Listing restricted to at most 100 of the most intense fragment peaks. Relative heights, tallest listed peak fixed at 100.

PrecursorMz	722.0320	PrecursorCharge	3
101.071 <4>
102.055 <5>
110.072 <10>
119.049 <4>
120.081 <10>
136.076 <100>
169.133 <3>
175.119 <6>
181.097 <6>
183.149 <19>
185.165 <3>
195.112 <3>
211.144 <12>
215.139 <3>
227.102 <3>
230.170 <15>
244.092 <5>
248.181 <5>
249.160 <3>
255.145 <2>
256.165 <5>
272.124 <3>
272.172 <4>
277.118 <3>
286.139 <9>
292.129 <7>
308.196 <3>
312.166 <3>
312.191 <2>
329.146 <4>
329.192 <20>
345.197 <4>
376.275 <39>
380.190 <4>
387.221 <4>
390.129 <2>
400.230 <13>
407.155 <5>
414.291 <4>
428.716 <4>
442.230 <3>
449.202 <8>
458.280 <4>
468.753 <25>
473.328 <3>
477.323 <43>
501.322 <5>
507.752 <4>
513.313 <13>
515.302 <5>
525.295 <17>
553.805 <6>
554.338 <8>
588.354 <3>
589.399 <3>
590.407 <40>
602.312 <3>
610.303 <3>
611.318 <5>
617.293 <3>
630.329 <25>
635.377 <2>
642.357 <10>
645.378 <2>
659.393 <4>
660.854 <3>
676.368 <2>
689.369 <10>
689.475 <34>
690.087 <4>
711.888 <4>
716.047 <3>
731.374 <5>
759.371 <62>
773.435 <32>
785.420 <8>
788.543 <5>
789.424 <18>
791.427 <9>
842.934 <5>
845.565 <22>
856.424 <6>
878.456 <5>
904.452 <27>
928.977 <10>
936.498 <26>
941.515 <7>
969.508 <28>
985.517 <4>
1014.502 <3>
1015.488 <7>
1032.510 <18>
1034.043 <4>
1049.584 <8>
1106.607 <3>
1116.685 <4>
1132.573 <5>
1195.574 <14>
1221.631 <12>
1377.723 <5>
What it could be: {"[TMT6plex]-DLGDEPLYQDFELAGPR": "99%"}
Modified residues: a TMT 6/10/11-plex tag on the N-terminus; Elemental formula: C94[13C]4H147N22[15N]O32; Calculated mass: 2163.0687 Da; Explained intensity: 45%; Bonds covered: 16 of 16; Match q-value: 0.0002; Taxon: Oceanidesulfovibrio marinus; Measured neutral mass: 2163.074 Da
Fragment matches:
- imm(Q), 101.071
- imm(E), 102.055
- imm(F), 120.081
- imm(Y), 136.076
- y1, 175.119
- intact tag, 230.170
- y2-NH3, 255.145
- y2, 272.172
- LGD internal, 286.139
- y3-NH3, 312.166
- y3, 329.192
- b1, 345.197
- y4, 400.230
- YQD internal, 407.155
- b2, 458.280
- y9-H2O++, 507.752
- y5, 513.313
- b3, 515.302
- PLYQD internal, 617.293
- b4, 630.329
- y6, 642.357
- a5, 731.374
- b5, 759.371
- y7, 789.424
- b6, 856.424
- y8, 904.452
- a7, 941.515
- b7, 969.508
- y9-H2O, 1014.502
- y9-NH3, 1015.488
- y9, 1032.510
- b8, 1132.573
- y10, 1195.574

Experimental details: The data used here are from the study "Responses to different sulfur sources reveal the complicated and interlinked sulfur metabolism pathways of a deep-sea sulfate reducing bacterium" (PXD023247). The sample was obtained from Oceanidesulfovibrio marinus. Sample details: run type: fraction series; strain: CS1; material: cells. Peptides were generated by digestion with trypsin. Fragmentation was carried out by HCD, with Q Exactive Plus as the instrument.